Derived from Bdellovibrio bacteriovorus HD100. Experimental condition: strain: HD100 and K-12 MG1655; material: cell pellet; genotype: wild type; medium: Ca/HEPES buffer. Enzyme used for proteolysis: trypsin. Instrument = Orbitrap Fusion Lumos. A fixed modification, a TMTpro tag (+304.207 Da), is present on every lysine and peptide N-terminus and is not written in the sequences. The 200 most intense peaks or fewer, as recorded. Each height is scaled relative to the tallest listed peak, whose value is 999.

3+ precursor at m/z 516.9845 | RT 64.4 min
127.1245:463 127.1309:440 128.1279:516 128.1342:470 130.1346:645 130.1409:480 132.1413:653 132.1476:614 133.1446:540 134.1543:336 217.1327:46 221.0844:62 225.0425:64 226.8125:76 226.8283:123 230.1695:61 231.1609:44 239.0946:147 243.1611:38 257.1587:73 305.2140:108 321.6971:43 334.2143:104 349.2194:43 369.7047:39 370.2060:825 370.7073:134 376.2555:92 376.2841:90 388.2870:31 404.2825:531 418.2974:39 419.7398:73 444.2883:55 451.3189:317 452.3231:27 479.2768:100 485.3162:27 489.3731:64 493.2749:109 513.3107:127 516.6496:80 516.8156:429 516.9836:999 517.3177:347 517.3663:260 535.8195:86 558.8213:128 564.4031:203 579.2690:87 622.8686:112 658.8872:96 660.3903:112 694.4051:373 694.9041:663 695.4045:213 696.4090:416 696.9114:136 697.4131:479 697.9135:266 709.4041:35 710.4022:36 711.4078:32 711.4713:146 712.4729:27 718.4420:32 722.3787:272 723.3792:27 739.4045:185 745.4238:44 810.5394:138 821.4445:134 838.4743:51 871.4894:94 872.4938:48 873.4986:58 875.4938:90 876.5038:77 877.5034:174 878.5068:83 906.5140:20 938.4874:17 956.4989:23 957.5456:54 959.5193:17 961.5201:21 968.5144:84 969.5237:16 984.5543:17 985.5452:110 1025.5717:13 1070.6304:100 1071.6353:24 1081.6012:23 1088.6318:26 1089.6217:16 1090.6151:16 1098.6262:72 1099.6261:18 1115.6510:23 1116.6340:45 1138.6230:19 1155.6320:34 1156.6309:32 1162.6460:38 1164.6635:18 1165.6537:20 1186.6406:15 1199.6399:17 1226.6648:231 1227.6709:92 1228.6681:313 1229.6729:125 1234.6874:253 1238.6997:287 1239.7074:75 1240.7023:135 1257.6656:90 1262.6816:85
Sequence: RYDVFLK
Assignment confidence: 99%
Modified residues: only the fixed ones | Calculated monoisotopic mass: 1547.9321 Da | Cleavages seen: 5 of 6 | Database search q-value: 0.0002 | Protein: Uncharacterized protein (Bd2737, Q6MJN5) | Location: 40-46 | Order not shown by the fragments: Y2-D3
Ion assignments: tag reporter (127.1245), tag reporter (127.1309), tag reporter (128.1279), tag reporter (128.1342), tag reporter (130.1346), tag reporter (130.1409), tag reporter (132.1413), tag reporter (132.1476), tag reporter (133.1446), tag reporter (134.1543), b1 2+ (231.1609), intact tag (305.2140), b3 2+ (370.2060), b3 2+ 13C (370.7073), b4 2+ (419.7398), y1 (451.3189), y1 13C (452.3231), b5 2+ (493.2749), prec 3+ (516.9836), prec 3+ 13C (517.3177), y2 (564.4031), y3 (711.4713), y3 13C (712.4729), b3-NH3 (722.3787), b3-NH3 13C (723.3792), b3 (739.4045), y4 (810.5394), b4-NH3 (821.4445), b4 (838.4743), a5 (957.5456), b5-NH3 (968.5144), b5-NH3 13C (969.5237), b5 (985.5452), a6 (1070.6304), a6 13C (1071.6353), b6-NH3 (1081.6012), y6 (1088.6318), b6 (1098.6262), b6 13C (1099.6261)